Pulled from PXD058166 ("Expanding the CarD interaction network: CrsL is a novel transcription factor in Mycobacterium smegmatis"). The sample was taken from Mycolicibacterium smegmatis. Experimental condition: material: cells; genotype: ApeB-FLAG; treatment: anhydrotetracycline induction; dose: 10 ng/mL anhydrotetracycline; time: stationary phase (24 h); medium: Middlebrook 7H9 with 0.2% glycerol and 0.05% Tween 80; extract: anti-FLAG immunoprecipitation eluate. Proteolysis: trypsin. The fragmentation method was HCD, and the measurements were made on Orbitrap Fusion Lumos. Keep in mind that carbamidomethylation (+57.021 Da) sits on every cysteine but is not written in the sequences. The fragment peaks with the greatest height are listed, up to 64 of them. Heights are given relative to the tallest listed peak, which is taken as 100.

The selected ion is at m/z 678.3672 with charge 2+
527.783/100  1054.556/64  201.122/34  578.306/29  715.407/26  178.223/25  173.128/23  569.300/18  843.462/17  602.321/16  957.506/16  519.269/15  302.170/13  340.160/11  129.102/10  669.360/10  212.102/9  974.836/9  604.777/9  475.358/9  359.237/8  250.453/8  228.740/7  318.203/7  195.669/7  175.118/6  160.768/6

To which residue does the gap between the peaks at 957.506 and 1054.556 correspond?
Difference 97.050, in line with proline (P) (residue mass 97.053).

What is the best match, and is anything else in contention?
SLTPNQLQDLAR 0.99

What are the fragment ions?
173.128: a(2)
175.118: y(1)
201.122: b(2)
212.102: int PN
302.170: b(3)
340.160: int PNQ
359.237: y(3)
519.269: y(9)-NH3^2
527.783: y(9)^2
569.300: y(10)-H2O^2
578.306: y(10)^2
602.321: y(5)
669.360: parent-H2O^2
715.407: y(6)
843.462: y(7)
957.506: y(8)
1054.556: y(9)

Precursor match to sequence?
Against the calculated m/z of 678.3675, the error is -0.5 ppm.